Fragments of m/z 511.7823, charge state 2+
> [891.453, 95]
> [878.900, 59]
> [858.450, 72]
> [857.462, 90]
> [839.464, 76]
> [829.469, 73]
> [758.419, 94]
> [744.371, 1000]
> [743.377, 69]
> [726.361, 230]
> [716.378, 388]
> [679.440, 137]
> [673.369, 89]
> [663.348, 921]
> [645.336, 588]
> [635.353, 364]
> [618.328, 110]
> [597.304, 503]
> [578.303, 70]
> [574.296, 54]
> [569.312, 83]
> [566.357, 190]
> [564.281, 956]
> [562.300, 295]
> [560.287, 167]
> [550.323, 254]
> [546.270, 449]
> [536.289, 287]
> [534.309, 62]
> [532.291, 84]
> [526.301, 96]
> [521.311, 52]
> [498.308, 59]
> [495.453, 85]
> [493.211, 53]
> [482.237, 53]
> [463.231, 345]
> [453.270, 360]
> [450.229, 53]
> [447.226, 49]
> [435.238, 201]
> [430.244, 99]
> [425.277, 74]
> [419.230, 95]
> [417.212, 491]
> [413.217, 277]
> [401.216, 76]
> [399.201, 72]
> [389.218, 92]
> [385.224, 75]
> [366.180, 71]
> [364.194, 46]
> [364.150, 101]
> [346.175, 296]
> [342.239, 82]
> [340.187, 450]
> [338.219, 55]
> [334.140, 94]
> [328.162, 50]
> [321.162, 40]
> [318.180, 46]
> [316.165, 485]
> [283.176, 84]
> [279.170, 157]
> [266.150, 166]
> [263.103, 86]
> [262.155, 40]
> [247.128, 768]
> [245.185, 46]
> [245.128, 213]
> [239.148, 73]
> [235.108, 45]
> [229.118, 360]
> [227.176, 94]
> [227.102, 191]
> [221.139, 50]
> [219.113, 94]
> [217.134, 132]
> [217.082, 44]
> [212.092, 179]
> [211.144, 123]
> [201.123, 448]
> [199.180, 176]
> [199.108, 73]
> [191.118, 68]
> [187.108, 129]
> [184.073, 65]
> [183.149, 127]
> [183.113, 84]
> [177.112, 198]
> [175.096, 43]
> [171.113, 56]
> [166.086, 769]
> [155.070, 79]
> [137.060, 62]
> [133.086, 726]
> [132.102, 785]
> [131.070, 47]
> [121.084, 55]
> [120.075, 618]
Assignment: TPFAFVIDL [near certain, 99%]
Molecular formula: C51H75N9O13
Calculated monoisotopic mass: 1021.5484 Da
Precursor mass error: +1.6 ppm
Share of listed intensity explained: 40%
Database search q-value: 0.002
From protein: CCR4-NOT transcription complex subunit 1 (CNOT1, A5YKK6)
Residues: 577-585
Observed mass: 1021.550 Da
Peak assignments: 132.10 is y1, 247.13 is y2, 199.11 is b2, 346.18 is b3, 417.21 is b4, 564.28 is b5, 663.35 is b6, 891.45 is b8, 229.12 is y2-H2O, 328.16 is b3-H2O, 399.20 is b4-H2O, 546.27 is b5-H2O, 645.34 is b6-H2O, 758.42 is b7-H2O, 171.11 is a2, 318.18 is a3, 389.22 is a4, 536.29 is a5, 635.35 is a6, 316.17 is int(PFA), 366.18 is int(FAF), 463.23 is int(PFAF), 562.30 is int(PFAFV)

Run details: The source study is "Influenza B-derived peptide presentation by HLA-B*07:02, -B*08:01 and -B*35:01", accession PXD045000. In terms of species, the sample is from Homo sapiens. The sample: strain: C1R.B*35:01; material: B-lymphoblastoid cells; genotype: transfected with HLA-B*35:01; treatment: uninfected; extract: HLA class I peptides immunopurified with W6/32 antibody; fraction: pool 8. Measurement was carried out with no protease digestion. Mass spectrometer: Q Exactive.